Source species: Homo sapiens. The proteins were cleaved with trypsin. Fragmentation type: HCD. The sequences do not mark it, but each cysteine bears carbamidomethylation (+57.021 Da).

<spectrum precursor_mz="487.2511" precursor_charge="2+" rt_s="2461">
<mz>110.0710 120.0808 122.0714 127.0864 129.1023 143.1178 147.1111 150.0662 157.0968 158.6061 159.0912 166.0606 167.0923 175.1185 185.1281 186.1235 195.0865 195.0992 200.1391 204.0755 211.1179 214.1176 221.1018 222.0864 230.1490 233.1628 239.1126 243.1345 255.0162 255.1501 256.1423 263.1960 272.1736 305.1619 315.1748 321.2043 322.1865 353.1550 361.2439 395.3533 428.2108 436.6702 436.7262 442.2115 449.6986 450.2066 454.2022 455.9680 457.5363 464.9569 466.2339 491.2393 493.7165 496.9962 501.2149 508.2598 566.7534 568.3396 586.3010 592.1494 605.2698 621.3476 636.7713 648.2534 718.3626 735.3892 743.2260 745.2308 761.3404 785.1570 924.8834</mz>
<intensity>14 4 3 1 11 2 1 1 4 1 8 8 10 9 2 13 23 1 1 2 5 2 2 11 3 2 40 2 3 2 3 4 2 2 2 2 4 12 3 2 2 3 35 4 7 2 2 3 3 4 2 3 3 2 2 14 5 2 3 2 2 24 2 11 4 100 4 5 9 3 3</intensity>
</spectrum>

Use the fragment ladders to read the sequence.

The neutral mass of the precursor (m/z 487.2511, 2+) is 972.488 Da.

y-ion ladder, read starting at the C-terminus, from H2O plus a proton (19.018):
y1 175.1185: +156.1007 = R
y2 322.1865: +147.0680 = F
y3 508.2598: +186.0733 = W
y4 621.3476: +113.0878 = L/I
y5 735.3892: +114.0416 = N
Delta mass, final y ion to intact peptide (MH+): 238.11 = a gap (could be H + T, in either order)

The b-ion series, read from the N-terminus, with a start of 1.007 (one proton):
b2 239.1126: +238.1053 = a gap (could be H + T, in either order)
b3 353.1550: +114.0424 = N
b4 466.2339: +113.0789 = L/I
MH+ minus water minus the last b ion: 489.25 = a gap, left open

Result: [238.1053]NLWFR, incomplete where a mass is shown. Read L as L or I.

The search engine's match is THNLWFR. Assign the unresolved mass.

- TH: calculated 238.107, observed 238.1053
Calculated mass 972.493 Da; observed 972.488 Da.

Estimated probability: 0.99
Peak identities: 175.1185 is y_1, 322.1865 is y_2, 508.2598 is y_3, 621.3476 is y_4, 735.3892 is y_5, 436.7262 is y_6^2+, 239.1126 is b_2, 353.1550 is b_3, 466.2339 is b_4, 305.1619 is y_2-17, 491.2393 is y_3-17, 718.3626 is y_5-17, 428.2108 is y_6-17^2+, 221.1018 is b_2-18, 211.1179 is a_2, 110.0710 is Imm-H, 120.0808 is Imm-F, 159.0912 is Imm-W